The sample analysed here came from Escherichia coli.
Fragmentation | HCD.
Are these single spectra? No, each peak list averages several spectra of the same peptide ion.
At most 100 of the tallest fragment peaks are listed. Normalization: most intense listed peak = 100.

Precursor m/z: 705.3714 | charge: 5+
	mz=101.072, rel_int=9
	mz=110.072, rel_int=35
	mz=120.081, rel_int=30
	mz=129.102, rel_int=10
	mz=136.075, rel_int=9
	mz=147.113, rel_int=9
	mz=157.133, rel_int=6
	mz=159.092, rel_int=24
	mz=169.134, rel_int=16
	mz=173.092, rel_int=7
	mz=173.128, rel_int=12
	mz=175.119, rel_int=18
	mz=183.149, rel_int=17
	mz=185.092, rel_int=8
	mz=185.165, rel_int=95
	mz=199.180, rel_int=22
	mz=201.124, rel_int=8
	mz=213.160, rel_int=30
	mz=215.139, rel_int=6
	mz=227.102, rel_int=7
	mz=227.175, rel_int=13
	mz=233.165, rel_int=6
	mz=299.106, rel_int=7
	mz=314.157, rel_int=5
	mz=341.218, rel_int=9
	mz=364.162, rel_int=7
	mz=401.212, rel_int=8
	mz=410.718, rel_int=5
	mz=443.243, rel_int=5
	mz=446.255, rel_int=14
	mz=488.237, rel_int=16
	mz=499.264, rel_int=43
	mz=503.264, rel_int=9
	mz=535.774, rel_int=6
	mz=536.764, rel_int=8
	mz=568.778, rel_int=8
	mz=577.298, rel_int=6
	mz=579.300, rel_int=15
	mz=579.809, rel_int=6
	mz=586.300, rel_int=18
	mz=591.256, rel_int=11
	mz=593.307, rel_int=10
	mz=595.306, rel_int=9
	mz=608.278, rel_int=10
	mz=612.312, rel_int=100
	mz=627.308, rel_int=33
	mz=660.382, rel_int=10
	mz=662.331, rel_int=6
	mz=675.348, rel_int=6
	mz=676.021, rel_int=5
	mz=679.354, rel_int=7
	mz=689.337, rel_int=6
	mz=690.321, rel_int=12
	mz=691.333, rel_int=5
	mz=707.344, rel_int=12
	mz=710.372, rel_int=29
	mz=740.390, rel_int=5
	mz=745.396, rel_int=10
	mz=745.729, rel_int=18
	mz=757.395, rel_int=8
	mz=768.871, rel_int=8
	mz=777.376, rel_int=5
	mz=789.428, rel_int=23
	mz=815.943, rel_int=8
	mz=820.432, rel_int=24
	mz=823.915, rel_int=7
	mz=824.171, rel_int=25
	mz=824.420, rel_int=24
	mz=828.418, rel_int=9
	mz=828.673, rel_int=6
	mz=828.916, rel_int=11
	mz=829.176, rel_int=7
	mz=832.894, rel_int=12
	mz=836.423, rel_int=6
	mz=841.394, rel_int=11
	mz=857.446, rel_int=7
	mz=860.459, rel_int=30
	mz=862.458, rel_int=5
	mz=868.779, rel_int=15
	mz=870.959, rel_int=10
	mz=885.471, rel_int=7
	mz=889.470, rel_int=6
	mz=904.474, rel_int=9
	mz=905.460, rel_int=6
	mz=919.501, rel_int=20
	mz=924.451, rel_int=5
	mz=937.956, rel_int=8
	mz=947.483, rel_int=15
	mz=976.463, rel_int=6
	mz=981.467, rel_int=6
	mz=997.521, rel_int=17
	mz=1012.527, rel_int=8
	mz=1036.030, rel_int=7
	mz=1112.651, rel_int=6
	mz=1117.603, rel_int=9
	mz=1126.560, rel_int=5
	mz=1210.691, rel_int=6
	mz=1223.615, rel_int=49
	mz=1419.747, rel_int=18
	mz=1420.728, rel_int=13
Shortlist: {"VIQLDHNVPSWPLHEQPIPVPEHAESVWLR": 0.99}
PTMs: none
Formula: C163H244N44O44
Theoretical neutral mass: 3521.8208 Da
Matched intensity: 52%
Backbone bonds with an ion: 16 of 29
Order taken from the database: V1-I2, L4-N7, S10-W11, P12-L13, H14-Q16, P17-I18, P19-V20, S26-L29
Peaks accounted for: 175.119: y1 +R, 660.382: y5, 789.428: y6 +E, 860.459: y7 +A, 997.521: y8 +H, 499.264: y8++, 1126.560: y9 +E, 1223.615: y10 +P, 612.312: y10++, 1419.747: y12 +PV, 710.372: y12++, 1012.527: y17++, 675.348: y17+++, 1117.603: y19++ +PL, 745.396: y19+++, 836.423: y21+++ +SW, 868.779: y22+++ +P, 213.160: b2 +VI, 341.218: b3 +Q, 820.432: b7, 410.718: b7++, 919.501: b8 +V, 947.483: b16++, 870.959: y15-NH3++, 185.165: a2, 185.092: int. PS, 227.102: int. PE, 364.162: int. PEH, 101.072: imm(Q), 110.072: imm(H), 159.092: imm(W), 745.729: y19+++ iso1, 1420.728: y12 iso1